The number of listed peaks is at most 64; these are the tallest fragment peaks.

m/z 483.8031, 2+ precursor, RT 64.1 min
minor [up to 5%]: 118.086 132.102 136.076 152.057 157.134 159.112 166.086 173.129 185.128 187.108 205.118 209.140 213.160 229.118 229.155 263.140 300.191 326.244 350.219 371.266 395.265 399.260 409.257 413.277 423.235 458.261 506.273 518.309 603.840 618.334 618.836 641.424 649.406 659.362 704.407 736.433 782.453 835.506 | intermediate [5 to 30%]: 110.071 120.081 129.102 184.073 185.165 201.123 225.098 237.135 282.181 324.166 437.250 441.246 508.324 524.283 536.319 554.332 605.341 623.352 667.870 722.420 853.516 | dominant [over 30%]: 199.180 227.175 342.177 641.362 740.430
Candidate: IIVSIVHSV
Confidence: very strong, 99%
Mods: none | Share of listed intensity explained: 82% | Backbone bonds with an ion: 8 of 8 | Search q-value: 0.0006 | Protein match: Putative lipid scramblase CLPTM1 (CLPTM1, O96005) | Species: Homo sapiens | Residues the ladder does not order: none
Ion assignments:
imm(H)	110.071
y1	118.086
internal SI-CO	173.129
internal IV-CO	185.165
y2-H2O	187.108
a2	199.180
internal SI	201.123
y2	205.118
internal VH-CO	209.140
internal IV	213.160
internal HS	225.098
b2	227.175
internal VH	237.135
internal IVS-H2O	282.181
internal IVS	300.191
y3-H2O	324.166
b3	326.244
y3	342.177
internal IVH	350.219
b4-H2O	395.265
internal VSIV	399.260
b4	413.277
y4-H2O	423.235
internal SIVH	437.250
y4	441.246
y5-H2O	536.319
y5	554.332
y6-H2O	623.352
y6	641.362
y7-H2O	722.420
y7	740.430
y8-H2O	835.506
y8	853.516

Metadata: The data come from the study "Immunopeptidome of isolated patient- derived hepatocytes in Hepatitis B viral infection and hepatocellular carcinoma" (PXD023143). Material from Homo sapiens was analysed. Sample conditions: extract: HLA-I bound peptides (immunoprecipitation). Was there a digestion step? No, the peptides were measured without protease treatment. MS instrument: Orbitrap Fusion Lumos | fragmentation: HCD.